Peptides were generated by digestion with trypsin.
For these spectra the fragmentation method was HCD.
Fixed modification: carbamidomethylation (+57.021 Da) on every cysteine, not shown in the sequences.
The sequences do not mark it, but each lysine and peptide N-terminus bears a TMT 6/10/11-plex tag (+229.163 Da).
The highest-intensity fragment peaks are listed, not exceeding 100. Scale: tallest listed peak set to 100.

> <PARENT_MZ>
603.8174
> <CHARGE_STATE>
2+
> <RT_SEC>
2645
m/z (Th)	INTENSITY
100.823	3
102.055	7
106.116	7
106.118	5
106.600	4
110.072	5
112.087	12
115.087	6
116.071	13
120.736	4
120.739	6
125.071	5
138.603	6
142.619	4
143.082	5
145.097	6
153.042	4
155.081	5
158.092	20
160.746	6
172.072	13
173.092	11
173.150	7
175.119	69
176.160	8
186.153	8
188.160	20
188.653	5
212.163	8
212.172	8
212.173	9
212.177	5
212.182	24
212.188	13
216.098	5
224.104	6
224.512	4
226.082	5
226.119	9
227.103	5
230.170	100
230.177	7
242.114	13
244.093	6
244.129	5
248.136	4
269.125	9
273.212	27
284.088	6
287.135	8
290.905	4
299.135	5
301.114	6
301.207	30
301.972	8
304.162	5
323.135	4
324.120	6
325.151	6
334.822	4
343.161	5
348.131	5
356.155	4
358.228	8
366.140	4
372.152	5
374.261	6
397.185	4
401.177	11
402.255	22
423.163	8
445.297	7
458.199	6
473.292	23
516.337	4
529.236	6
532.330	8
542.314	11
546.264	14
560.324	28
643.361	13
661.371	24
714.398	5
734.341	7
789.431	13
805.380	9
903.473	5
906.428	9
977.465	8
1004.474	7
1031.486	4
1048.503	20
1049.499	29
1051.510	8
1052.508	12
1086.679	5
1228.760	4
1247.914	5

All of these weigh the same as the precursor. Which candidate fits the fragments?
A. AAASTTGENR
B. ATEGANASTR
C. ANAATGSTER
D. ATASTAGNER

D.

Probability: 99%
Interpreted peaks: imm(E) 102.055; imm(R-NH3) 112.087; y1-NH3 158.092; y1 175.119; whole tag 230.170; a1 273.212; y2-NH3 287.135; int GNE 301.114; b1 301.207; y2 304.162; int AGNE 372.152; a2 374.261; y3-NH3 401.177; b2 402.255; a3 445.297; y4-NH3 458.199; b3 473.292; y5-NH3 529.236; a4 532.330; b4-H2O 542.314; y5 546.264; b4 560.324; b5-H2O 643.361; b5 661.371; b6-H2O 714.398; y7 734.341; b7 789.431; y8 805.380; b8 903.473; y9 906.428